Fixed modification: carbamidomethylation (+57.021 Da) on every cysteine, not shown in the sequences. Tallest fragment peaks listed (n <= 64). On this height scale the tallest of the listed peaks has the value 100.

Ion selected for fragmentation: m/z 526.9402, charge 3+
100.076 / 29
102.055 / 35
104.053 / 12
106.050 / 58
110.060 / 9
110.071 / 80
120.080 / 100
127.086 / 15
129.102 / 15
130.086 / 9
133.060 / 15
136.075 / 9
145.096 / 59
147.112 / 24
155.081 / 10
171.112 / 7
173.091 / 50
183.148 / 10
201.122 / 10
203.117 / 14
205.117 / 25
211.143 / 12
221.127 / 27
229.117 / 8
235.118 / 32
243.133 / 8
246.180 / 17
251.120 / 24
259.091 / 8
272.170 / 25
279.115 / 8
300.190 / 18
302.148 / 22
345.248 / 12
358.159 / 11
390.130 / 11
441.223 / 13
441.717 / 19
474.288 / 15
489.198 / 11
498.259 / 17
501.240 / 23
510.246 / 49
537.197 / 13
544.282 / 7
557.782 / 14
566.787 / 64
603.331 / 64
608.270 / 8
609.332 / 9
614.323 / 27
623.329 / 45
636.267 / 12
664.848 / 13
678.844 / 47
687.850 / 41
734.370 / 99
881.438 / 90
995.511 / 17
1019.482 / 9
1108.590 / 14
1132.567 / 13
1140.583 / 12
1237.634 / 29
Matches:
  HPLDRPSTDLLEVS, probability 0.90
Precursor mass error: -3.9 ppm; Explained intensity: 34%; Bond coverage: 6 of 13; Protein: Spectrin beta chain (LOC116290061, A0A6P8HCV3); Protein positions: 9-22; Order not shown by the fragments: H1-P2, L3-D9
Fragment annotation: 110.071 imm H; 566.787 b10 2+; 106.050 y1; 510.246 b9 2+; 678.844 b12-H2O 2+; 623.329 b11 2+; 687.850 b12 2+; 102.055 imm E; 235.118 b2; 614.323 b11-H2O 2+; 205.117 y2; 501.240 b9-H2O 2+; 557.782 b10-H2O 2+; 1132.567 b10; 1019.482 b9

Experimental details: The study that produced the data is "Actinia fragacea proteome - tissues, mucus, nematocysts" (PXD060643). organism=Actinia fragacea. Conditions of this sample: extract: SDT buffer protein extract, trypsin digest. The protease used was trypsin. Spectra were recorded on Q Exactive HF using HCD fragmentation.